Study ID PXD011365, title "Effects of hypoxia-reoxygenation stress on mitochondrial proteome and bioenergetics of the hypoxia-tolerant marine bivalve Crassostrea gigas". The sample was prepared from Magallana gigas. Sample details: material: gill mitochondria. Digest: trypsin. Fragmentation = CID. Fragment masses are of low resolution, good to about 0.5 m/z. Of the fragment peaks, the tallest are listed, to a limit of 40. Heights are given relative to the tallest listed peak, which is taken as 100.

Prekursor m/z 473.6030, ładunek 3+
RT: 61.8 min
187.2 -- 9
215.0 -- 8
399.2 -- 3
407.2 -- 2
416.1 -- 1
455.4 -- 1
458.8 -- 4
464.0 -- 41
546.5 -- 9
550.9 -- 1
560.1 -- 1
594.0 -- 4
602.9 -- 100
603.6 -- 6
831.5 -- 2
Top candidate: TLLGKLESLEMGK, 90%
PTMs: none; Calculated monoisotopic mass: 1417.7851 Da; Share of listed intensity explained: 89%; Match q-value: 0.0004; Order taken from the database: T1-L2, G4-L9, E10-K13
Peak labels:
187.2 -- 9 (a2 or y2-NH3)
215.0 -- 8 (b2)
399.2 -- 3 (unassigned)
407.2 -- 2 (unassigned)
416.1 -- 1 (unassigned)
455.4 -- 1 (unassigned)
458.8 -- 4 (unassigned)
464.0 -- 41 (y4)
546.5 -- 9 (y10++)
550.9 -- 1 (unassigned)
560.1 -- 1 (unassigned)
594.0 -- 4 (y11-H2O++)
602.9 -- 100 (y11++)
603.6 -- 6 (unassigned)
831.5 -- 2 (unassigned)